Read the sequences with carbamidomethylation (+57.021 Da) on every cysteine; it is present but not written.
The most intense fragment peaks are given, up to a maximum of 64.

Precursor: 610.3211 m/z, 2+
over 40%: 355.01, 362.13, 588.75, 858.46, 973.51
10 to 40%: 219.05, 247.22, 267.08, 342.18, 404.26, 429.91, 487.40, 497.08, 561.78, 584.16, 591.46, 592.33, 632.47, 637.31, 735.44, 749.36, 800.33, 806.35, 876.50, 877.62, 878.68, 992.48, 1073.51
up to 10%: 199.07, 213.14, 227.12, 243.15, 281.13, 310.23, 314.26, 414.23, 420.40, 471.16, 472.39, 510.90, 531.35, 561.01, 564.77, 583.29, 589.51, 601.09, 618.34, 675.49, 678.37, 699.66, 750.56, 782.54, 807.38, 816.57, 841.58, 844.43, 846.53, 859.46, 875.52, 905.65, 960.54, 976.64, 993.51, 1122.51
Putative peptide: VFDPEGK(carb)GSLK, probability 0.80
Neutral mass: 1218.628 Da
Peak labels:
404.26 y4+
632.47 y6+
858.46 y8+
429.91 y8++
973.51 y9+
487.40 y9++
561.01 y10++
247.22 b2+
362.13 b3+
816.57 b7+
960.54 b9+
1073.51 b10+
243.15 y2-NH3+
841.58 y8-NH3+
219.05 a2+
859.46 y8+ M+1

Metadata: Sample species: Mus musculus. Proteins were cut into peptides with trypsin. Fragmentation: CID; instrument: LTQ Orbitrap Elite. Fragment tolerance: 0.5 m/z.